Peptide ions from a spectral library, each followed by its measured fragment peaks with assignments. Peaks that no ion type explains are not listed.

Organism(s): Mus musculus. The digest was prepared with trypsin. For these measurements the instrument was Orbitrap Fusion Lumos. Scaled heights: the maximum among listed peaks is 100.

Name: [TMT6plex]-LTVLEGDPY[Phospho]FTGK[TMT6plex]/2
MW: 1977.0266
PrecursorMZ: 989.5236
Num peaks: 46
120.081 6 imm F
173.129 2 TV-CO internal
201.123 2 TV internal
230.170 66 cleaved tag
243.134 2 LE internal
313.096 1 PY[Phospho]-CO internal
315.260 17 a1
341.090 5 PY[Phospho] internal
343.255 32 b1
376.276 20 y1
415.183 1 LEGD internal
416.307 4 a2
426.292 6 b2-H2O
433.298 23 y2
444.302 45 b2
488.159 3 PY[Phospho]F internal
511.252 4 y6 2+
515.376 13 a3
516.336 2 y3-H2O
525.360 8 b3-H2O
534.345 16 y3
543.371 42 b3
589.207 3 PY[Phospho]FT internal
628.459 4 a4
646.229 1 PY[Phospho]FTG internal
656.455 31 b4
681.414 16 y4
757.503 6 a5
767.488 1 b5-H2O
785.498 29 b5
842.519 7 b6
924.441 3 y5
939.535 8 b7-H2O
940.534 18 p-H3PO4 2+
957.546 89 b7
980.515 9 p-H2O 2+
1003.485 10 y6-H2O
1021.496 100 y6
1118.512 2 y7-H2O
1136.524 3 y7
1193.544 12 y8
1297.629 2 b9
1304.578 5 y9-H2O
1322.586 2 y9
1435.670 4 y10
1635.777 2 y12
ID confidence: 0.99

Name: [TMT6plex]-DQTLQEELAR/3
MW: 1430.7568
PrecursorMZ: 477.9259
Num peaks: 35
101.071 6 imm Q
102.055 4 imm E
158.092 6 y1-NH3
175.119 23 y1
197.128 2 TL-H2O internal
215.139 3 TL internal
229.129 9 y2-NH3
230.170 14 cleaved tag
241.082 8 EE-H2O internal
246.156 17 y2
258.108 5 QE internal
259.092 4 EE internal
342.214 4 y3-NH3
345.197 23 b1
359.240 21 y3
364.190 5 y6-H2O 2+
369.140 4 QEE-H2O internal
387.151 3 QEE internal
445.261 13 a2
470.272 7 y4-H2O
473.256 53 b2
488.283 29 y4
546.309 30 a3
556.293 41 b3-H2O
574.304 100 b3
599.315 7 y5-H2O
617.325 44 y5
659.393 8 a4
669.376 4 b4-H2O
687.388 19 b4
727.373 13 y6-H2O
728.358 31 y6-NH3
745.384 52 y6
815.444 3 b5
858.468 4 y7
ID confidence: 0.99